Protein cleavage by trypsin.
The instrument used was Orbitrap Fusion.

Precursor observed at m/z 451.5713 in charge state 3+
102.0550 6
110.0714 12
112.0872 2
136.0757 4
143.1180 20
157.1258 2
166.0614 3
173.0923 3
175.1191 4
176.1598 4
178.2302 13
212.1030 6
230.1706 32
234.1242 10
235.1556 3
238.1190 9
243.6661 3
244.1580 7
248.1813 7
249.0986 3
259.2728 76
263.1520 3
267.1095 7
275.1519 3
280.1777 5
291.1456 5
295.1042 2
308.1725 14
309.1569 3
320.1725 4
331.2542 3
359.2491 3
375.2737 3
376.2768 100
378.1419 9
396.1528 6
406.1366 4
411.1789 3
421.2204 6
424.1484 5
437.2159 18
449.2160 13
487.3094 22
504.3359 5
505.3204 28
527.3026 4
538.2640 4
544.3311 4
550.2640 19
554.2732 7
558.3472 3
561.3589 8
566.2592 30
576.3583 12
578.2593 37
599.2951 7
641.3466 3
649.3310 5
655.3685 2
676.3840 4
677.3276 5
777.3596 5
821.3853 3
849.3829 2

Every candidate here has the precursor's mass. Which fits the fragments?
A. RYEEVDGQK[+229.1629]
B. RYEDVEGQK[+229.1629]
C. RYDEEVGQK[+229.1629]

Option A, RYEEVDGQK[+229.1629]. Matching b and y ions: 9 for A, 6 for B and 5 for C.

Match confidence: very high
Peak assignments: 102.0550 [imm. E], 112.0872 [imm. R-NH3], 136.0757 [imm. Y], 230.1706 [tag ion], 244.1580 [y2-NH3²⁺], 320.1725 [b2], 359.2491 [y1-NH3], 376.2768 [y1], 421.2204 [a3], 449.2160 [b3], 487.3094 [y2-NH3], 504.3359 [y2], 544.3311 [y3-NH3], 550.2640 [a4], 561.3589 [y3], 578.2593 [b4], 649.3310 [a5], 676.3840 [y4], 677.3276 [b5], 821.3853 [a7], 849.3829 [b7]